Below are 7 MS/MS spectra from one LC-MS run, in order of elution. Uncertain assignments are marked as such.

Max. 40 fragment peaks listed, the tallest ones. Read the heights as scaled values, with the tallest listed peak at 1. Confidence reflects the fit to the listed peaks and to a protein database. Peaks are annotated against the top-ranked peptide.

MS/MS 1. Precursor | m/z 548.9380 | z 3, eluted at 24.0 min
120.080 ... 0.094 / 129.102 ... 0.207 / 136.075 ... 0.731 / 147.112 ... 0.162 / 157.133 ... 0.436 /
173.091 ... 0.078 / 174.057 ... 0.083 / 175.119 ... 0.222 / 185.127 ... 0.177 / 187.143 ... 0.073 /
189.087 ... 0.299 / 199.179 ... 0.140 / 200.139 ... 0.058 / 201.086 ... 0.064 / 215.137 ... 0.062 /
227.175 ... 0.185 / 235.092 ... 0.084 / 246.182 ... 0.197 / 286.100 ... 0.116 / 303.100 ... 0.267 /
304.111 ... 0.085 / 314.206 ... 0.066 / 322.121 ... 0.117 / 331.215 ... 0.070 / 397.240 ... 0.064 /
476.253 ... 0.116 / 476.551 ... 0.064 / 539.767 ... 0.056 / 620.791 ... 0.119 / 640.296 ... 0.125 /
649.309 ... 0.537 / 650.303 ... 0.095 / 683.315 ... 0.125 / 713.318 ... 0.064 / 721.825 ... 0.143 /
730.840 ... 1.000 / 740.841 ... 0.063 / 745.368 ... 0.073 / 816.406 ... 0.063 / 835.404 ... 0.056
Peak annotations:
m/z 175.119: y1 +R
m/z 331.215: y2 +R
m/z 620.791: y10(2+)
m/z 649.309: y11(2+) +G
m/z 730.840: y12(2+) +Y
m/z 185.127: b2 +AL
m/z 640.296: y11-H2O(2+)
m/z 721.825: y12-H2O(2+)
m/z 157.133: a2
m/z 173.091: int. TA
m/z 189.087: int. TS
m/z 136.075: Y immonium
Putative peptide: ALYGTTSETATW[Dioxidation]RR (very low, 35%); else other (moderate, 65%)

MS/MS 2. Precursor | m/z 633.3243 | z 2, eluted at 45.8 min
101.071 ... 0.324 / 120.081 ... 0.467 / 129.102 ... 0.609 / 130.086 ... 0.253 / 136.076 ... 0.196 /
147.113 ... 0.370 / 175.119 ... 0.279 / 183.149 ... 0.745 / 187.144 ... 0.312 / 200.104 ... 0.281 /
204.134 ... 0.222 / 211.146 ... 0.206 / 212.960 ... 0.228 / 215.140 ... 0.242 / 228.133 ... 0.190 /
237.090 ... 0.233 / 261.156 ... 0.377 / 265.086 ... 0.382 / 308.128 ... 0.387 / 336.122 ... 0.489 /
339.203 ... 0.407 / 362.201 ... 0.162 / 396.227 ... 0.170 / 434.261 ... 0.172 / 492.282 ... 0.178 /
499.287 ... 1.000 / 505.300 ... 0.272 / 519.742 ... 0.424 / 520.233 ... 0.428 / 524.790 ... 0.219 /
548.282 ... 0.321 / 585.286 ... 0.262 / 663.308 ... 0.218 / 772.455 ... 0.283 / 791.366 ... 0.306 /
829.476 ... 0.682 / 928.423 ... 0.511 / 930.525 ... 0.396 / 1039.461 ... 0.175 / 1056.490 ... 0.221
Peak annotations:
m/z 147.113: y1 +K
m/z 434.261: y4 +STV
m/z 505.300: y5 +A
m/z 772.455: y8 +PGI
m/z 829.476: y9 +G
m/z 930.525: y10 +T
m/z 265.086: b2 +C[Trioxidation]L
m/z 336.122: b3 +A
m/z 129.102: y1-H2O
m/z 130.086: y1-NH3
m/z 492.282: y11-H2O(2+)
m/z 237.090: a2
m/z 308.128: a3
m/z 339.203: int. PGIA
Putative peptide: C[Trioxidation]LATGPGIASTVK (high, 85%); else other (very low, 15%)
Modified residues: trioxidation on C1 | Chemical formula: C52H92N14O20S | Theoretical neutral mass: 1264.6333 Da | Bonds covered: 7 of 12

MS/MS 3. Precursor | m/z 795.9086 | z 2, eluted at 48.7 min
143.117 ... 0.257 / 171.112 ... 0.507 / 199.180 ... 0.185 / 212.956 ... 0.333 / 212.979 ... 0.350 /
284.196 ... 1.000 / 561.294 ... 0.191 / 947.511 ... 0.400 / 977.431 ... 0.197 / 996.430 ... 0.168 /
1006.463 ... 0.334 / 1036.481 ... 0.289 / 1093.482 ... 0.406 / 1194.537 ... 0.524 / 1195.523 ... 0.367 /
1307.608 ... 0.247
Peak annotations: none
Putative peptide: unknown

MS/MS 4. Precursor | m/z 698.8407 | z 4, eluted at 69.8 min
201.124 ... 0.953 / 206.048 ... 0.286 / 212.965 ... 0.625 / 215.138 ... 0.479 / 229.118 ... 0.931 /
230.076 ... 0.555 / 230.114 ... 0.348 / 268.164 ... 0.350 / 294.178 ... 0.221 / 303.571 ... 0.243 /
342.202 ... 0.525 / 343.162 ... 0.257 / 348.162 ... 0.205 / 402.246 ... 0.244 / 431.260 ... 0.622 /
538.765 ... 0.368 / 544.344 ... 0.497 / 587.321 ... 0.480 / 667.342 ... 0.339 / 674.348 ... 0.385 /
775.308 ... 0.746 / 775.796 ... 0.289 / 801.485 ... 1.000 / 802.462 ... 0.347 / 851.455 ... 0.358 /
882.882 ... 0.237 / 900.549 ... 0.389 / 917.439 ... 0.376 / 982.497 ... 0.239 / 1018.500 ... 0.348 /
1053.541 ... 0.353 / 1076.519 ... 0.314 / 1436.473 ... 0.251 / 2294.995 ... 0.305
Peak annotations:
m/z 431.260: y4
m/z 544.344: y5 +L
m/z 801.485: y8 +GSI
m/z 900.549: y9 +V
m/z 215.138: b2 +IT
m/z 775.308: b13(2+)
m/z 343.162: int. DNL
Putative peptide: ITNDAREDEM[Oxidation]EDNLTQVGSILGNLK isolated at M+1 (high, 85%); else other (very low, 15%)
Modified residues: oxidation on M10 | Chemical formula: C114H191N33O46S | Theoretical neutral mass: 2790.3342 Da | Bonds covered: 6 of 24

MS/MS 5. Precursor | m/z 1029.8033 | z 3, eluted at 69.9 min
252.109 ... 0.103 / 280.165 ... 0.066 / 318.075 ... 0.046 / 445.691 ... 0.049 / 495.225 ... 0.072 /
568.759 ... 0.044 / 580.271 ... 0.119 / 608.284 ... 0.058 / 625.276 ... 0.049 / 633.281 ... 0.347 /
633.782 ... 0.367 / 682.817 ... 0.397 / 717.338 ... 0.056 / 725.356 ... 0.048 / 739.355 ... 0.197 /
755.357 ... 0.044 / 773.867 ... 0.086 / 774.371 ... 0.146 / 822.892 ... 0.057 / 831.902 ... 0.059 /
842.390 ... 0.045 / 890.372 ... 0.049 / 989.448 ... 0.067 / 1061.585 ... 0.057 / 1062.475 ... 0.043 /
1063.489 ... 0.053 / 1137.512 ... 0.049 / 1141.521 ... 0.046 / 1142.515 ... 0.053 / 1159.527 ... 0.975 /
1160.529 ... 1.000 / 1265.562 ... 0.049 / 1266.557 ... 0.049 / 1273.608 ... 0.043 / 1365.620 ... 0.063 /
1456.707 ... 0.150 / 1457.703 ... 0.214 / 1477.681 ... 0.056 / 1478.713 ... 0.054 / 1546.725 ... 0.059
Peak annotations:
m/z 1477.681: b25(2+)
m/z 725.356: b14-NH3(2+)
Putative peptide: MAVLANGVMNSLQHC[Propionamide]RGC[Propionamide]ERHC[Propionamide]WSGN isolated at M+1 (very low, 15%); else MYC[Propionamide]LHMGIPPIENWNFYMAFSFFR isolated at M+2 (very low, 10%); else MYC[Propionamide]LHMGIPPIEN[Deamidated]WNFYMAFSFFR isolated at M+1 (very low, 5%); else other (moderate, 70%)

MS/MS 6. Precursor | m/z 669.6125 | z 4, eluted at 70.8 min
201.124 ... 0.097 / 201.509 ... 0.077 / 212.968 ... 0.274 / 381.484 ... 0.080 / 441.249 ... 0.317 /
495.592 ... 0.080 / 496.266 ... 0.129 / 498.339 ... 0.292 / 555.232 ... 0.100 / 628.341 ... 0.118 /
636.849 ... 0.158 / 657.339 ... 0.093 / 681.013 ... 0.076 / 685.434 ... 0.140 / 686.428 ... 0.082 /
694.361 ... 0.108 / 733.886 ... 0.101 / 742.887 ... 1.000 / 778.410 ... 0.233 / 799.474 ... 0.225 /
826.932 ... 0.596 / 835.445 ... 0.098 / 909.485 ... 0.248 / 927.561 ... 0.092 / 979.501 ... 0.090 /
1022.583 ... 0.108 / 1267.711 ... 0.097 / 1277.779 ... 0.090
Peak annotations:
m/z 685.434: y6
m/z 799.474: y7 +N
m/z 927.561: y8 +K
m/z 636.849: y11(2+) +TDE
m/z 694.361: y12(2+) +D
m/z 742.887: y13(2+) +P
m/z 495.592: y13(3+)
m/z 778.410: y14(2+) +A
m/z 826.932: y15(2+) +P
m/z 835.445: y22(3+)
m/z 909.485: b8
m/z 1022.583: b9 +L
m/z 628.341: y11-NH3(2+)
m/z 733.886: y13-H2O(2+)
Putative peptide: GLLELHM[Oxidation]VLPAPDTDEKNGLNLLR isolated at M+1 (high, 85%); else other (very low, 15%)
Modified residues: oxidation on M7 | Chemical formula: C117H196N32O37S | Theoretical neutral mass: 2673.4160 Da | Bonds covered: 10 of 23

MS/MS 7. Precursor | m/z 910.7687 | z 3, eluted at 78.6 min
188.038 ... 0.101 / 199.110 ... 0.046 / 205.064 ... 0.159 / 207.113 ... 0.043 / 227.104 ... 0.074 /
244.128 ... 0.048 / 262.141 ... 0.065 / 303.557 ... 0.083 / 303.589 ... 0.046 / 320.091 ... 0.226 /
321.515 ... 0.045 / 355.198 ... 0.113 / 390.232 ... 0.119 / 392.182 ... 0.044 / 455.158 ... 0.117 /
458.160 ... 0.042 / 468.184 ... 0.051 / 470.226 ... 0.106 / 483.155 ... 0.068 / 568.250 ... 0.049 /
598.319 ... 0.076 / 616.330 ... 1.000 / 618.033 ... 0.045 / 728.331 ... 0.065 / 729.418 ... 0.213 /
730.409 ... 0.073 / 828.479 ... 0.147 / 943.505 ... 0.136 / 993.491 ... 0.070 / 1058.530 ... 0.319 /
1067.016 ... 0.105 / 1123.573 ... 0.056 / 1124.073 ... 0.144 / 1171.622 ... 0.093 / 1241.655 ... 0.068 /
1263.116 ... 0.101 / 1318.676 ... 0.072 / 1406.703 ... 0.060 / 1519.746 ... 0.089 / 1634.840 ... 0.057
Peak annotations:
m/z 262.141: y2 +DK
m/z 390.232: y3 +K
m/z 616.330: y5 +PE
m/z 729.418: y6 +I
m/z 828.479: y7 +V
m/z 943.505: y8 +D
m/z 1058.530: y9 +D
m/z 1171.622: y10 +L
m/z 1318.676: y11 +F
m/z 993.491: y17(2+)
m/z 1067.016: y18(2+) +F
m/z 1123.573: y19(2+) +L
m/z 205.064: b2 +GM[Oxidation]
m/z 320.091: b3 +D
m/z 483.155: b4 +Y
m/z 244.128: y2-H2O
m/z 598.319: y5-H2O
m/z 455.158: a4
m/z 227.104: int. PE
m/z 355.198: int. PEK
m/z 392.182: int. DYL
m/z 468.184: int. SQHD
m/z 470.226: int. PEKD
m/z 1124.073: y19(2+) iso1
Putative peptide: GM[Oxidation]DYLFSQHDLSFLDDVIPEKDK isolated at M+2 (very high, 99%)
Modified residues: oxidation on M2 | Chemical formula: C122H182N28O41S | Theoretical neutral mass: 2727.2738 Da | Bonds covered: 14 of 22

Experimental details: organism=Bos taurus. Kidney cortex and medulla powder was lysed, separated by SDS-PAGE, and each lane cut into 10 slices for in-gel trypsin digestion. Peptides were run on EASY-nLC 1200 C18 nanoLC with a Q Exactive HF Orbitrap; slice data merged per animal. Experimental condition: strain: German Holstein; material: kidney cortex and medulla; medium: total mixed ration, 15% crude protein. Digestion: trypsin. The instrument used was Q Exactive HF.